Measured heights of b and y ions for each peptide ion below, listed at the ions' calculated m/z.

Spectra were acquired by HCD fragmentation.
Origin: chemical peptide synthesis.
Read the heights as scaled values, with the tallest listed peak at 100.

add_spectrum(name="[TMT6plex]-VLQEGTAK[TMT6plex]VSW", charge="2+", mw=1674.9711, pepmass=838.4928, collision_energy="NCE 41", mass=[205.097, 292.129, 329.239, 442.323, 570.381, 643.398, 692.932, 699.424, 736.448, 748.456, 756.445, 819.493, 857.493, 920.540, 928.530, 977.562, 1106.604, 1234.663, 1347.747], intensity=[2, 3, 100, 48, 31, 19, 3, 20, 1, 11, 12, 7, 15, 5, 12, 9, 5, 3, 5], label=["y1", "y2", "b1", "b2", "b3", "b8 2+", "b9 2+", "b4", "b10 2+", "y4", "b5", "y5", "b6", "y6", "b7", "y7", "y8", "y9", "y10"])

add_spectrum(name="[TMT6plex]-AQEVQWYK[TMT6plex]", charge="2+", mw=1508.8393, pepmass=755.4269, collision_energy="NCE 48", mass=[301.207, 376.276, 429.266, 539.339, 558.308, 657.377, 725.418, 785.435, 853.477, 971.515], intensity=[100, 40, 68, 23, 92, 28, 9, 18, 2, 1], label=["b1", "y1", "b2", "y2", "b3", "b4", "y3", "b5", "y4", "b6"])

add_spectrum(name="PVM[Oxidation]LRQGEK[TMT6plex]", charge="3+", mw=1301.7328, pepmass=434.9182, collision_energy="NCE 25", mass=[197.128, 307.178, 344.164, 371.207, 376.276, 423.753, 464.239, 480.295, 505.318, 553.813, 562.340, 603.347, 690.398], intensity=[16, 2, 5, 1, 6, 6, 2, 20, 2, 100, 3, 64, 2], label=["b2", "b5 2+", "b3", "b6 2+", "y1", "y5 2+", "b8 2+", "y6 2+", "y2", "y7 2+", "y3", "y8 2+", "y4"])

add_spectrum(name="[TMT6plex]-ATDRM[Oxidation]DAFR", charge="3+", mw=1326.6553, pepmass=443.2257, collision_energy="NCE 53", mass=[175.119, 301.207, 322.187, 337.195, 393.224, 402.255, 508.251, 517.282], intensity=[100, 44, 16, 14, 64, 23, 16, 49], label=["y1", "b1", "y2", "b4 2+", "y3", "b2", "y4", "b3"])

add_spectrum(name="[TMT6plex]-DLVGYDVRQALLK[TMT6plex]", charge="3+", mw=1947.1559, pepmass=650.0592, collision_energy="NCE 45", mass=[345.197, 376.276, 458.281, 479.324, 489.360, 528.858, 557.350, 574.319, 602.444, 614.371, 638.348, 673.481, 673.867, 696.414, 745.948, 777.434, 801.540, 892.461, 991.530, 1056.709], intensity=[100, 72, 63, 4, 41, 80, 40, 4, 24, 42, 2, 23, 3, 3, 4, 14, 18, 78, 7, 3], label=["b1", "y1", "b2", "y6 2+", "y2", "y7 2+", "b3", "b8 2+", "y3", "b4", "b9 2+", "y4", "b10 2+", "y10 2+", "y11 2+", "b5", "y5", "b6", "b7", "y7"])

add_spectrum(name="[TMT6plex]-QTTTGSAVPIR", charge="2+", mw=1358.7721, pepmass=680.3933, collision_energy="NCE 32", mass=[175.119, 358.229, 385.256, 459.276, 484.324, 555.361, 560.324, 642.393, 661.372, 699.415, 718.393, 800.462, 805.425, 876.462, 901.510, 975.531, 1002.558, 1072.584, 1185.668], intensity=[63, 56, 35, 20, 5, 4, 13, 4, 10, 15, 6, 15, 16, 55, 30, 100, 66, 5, 27], label=["y1", "b1", "y3", "b2", "y4", "y5", "b3", "y6", "b4", "y7", "b5", "y8", "b6", "b7", "y9", "b8", "y10", "b9", "b10"])

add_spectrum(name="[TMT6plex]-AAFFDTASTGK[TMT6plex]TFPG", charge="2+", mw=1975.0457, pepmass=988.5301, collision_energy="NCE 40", mass=[173.092, 301.207, 320.160, 372.244, 519.313, 666.381, 778.430, 781.408, 828.953, 835.488, 838.430, 882.456, 936.535, 953.493, 1023.567, 1040.525, 1094.604, 1141.573, 1195.652, 1198.594], intensity=[19, 87, 3, 100, 56, 17, 17, 67, 6, 9, 5, 17, 5, 16, 8, 7, 4, 3, 4, 4], label=["y2", "b1", "y3", "b2", "b3", "b4", "b11 2+", "b5", "b12 2+", "y6", "y14 2+", "b6", "y7", "b7", "y8", "b8", "y9", "b9", "y10", "b10"])

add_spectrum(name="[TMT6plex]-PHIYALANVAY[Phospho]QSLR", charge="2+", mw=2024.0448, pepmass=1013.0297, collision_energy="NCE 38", mass=[175.119, 288.203, 375.235, 464.282, 555.319, 577.366, 604.853, 640.372, 740.429, 746.323, 811.466, 916.429, 924.550, 995.588, 1030.472, 1101.509, 1109.630, 1214.593, 1285.630, 1448.693, 1561.777, 1850.940], intensity=[47, 9, 7, 100, 15, 51, 7, 6, 23, 5, 31, 6, 13, 10, 6, 10, 9, 10, 15, 20, 7, 6], label=["y1", "y2", "y3", "b2", "b8 2+", "b3", "b9 2+", "b10 2+", "b4", "y5", "b5", "y7", "b6", "b7", "y8", "y9", "b8", "y10", "y11", "y12", "y13", "b14"])

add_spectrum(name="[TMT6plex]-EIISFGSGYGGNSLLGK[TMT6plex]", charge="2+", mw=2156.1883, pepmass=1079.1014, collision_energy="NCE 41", mass=[359.213, 376.276, 433.297, 472.297, 546.381, 585.381, 659.465, 672.413, 746.497, 860.540, 876.503, 917.562, 963.535, 974.583, 1020.556, 1137.646, 1183.620], intensity=[100, 17, 33, 67, 19, 33, 8, 25, 5, 2, 7, 3, 4, 5, 5, 3, 2], label=["b1", "y1", "y2", "b2", "y3", "b3", "y4", "b4", "y5", "y6", "b6", "y7", "b7", "y8", "b8", "y9", "b9"])